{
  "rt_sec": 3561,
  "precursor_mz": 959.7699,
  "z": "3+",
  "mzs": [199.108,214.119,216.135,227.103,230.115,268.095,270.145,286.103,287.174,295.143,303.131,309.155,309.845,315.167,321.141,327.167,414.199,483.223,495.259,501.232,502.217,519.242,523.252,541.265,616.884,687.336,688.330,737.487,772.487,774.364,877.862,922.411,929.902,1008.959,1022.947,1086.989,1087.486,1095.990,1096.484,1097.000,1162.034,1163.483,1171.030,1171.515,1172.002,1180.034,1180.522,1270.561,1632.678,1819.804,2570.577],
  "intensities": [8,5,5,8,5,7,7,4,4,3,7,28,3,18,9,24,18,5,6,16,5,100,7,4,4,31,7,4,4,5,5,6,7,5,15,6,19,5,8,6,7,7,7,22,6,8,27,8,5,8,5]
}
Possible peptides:
1. GVGTPEPTNSAEEPEHAANGSASPAPTQSS: 0.60
2. something unlisted: 0.40
Peaks accounted for: 199.108 [internal TP], 214.119 [b3], 227.103 [internal PE], 230.115 [internal TQ], 270.145 [internal APT], 287.174 [a4], 303.131 [y3-18], 309.155 [internal PTQ-18], 315.167 [b4], 321.141 [y3], 327.167 [internal PTQ], 414.199 [internal PTQS], 495.259 [internal PAPTQ], 501.232 [y5-18], 502.217 [y5-17], 519.242 [y5], 523.252 [b6-18], 541.265 [b6], 687.336 [y7], 774.364 [y8], 1086.989 [b23-18^2], 1095.990 [b23^2], 1096.484 [b23^2 iso1], 1171.030 [b25-18^2], 1171.515 [b25-17^2], 1180.034 [b25^2], 1270.561 [b27-17^2]

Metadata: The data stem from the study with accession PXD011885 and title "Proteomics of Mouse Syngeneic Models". Organism of origin: Mus musculus. The sample: strain: EL4; tumor type: T cell lymphoma; extract: membrane-enriched fraction. The digestion used trypsin. Setup: Q Exactive, HCD.